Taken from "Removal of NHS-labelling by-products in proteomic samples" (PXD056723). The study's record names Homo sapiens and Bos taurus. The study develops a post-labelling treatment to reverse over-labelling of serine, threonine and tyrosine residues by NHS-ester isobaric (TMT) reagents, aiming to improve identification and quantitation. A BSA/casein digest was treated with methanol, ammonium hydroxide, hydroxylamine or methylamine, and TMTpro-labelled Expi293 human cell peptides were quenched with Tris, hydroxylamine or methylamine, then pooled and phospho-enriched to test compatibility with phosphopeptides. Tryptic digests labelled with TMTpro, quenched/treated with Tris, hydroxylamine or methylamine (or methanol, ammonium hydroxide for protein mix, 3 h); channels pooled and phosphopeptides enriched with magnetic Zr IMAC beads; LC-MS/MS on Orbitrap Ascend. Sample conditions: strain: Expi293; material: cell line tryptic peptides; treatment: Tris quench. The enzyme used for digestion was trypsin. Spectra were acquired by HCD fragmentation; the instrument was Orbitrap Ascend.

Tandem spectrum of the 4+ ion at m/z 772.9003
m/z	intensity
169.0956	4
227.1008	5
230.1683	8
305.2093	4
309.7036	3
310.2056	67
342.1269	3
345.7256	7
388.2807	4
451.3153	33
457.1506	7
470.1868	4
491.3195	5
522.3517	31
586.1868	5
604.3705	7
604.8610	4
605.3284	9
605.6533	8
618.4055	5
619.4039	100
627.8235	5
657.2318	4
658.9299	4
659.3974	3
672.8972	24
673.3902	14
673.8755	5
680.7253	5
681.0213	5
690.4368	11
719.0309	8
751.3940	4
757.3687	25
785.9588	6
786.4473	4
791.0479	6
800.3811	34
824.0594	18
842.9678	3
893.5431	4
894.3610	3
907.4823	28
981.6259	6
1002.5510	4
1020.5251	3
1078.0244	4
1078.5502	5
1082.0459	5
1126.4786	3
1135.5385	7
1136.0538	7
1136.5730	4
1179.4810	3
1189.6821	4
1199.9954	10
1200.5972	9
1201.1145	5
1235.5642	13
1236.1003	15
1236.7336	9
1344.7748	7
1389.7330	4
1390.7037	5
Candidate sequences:
#1 (+304.21)-MK(+304.21)LPEHPEGGEPEDDEAPAK(+304.21), probability 0.99
PTMs: a TMTpro tag on the N-terminus, a TMTpro tag on K2 and a TMTpro tag on K20 | Molecular formula: C116[13C]21H217N27[15N]6O44S | Backbone bonds with an ion: 13 of 19 | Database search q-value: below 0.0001 | Organism: Homo sapiens | Measured neutral mass: 3087.572 Da | Stretches of unproven order: M1-L3, P4-E5, P7-E8, P12-E13
Peak annotations:
m/z 619.4039: y3
m/z 310.2056: y3^2
m/z 800.3811: b16^3
m/z 451.3153: y1
m/z 522.3517: y2
m/z 907.4823: b11^2
m/z 757.3687: b15^3
m/z 672.8972: b6^2
m/z 824.0594: b17^3
m/z 690.4368: y4
m/z 605.3284: b11^3
m/z 719.0309: b14^3
m/z 457.1506: PEDD internal
m/z 345.7256: y4^2
m/z 1344.7748: b6
m/z 604.3705: b5^2
m/z 1135.5385: b15^2
m/z 981.6259: b3
m/z 785.9588: b8^2
m/z 227.1008: PE internal
m/z 491.3195: b3^2
m/z 169.0956: AP internal
m/z 470.1868: PEGGE internal
m/z 1078.0244: b14^2
m/z 657.2318: PEDDEA internal
m/z 305.2093: cleaved tag
m/z 342.1269: PED internal
m/z 1020.5251: b13^2
m/z 842.9678: b10^2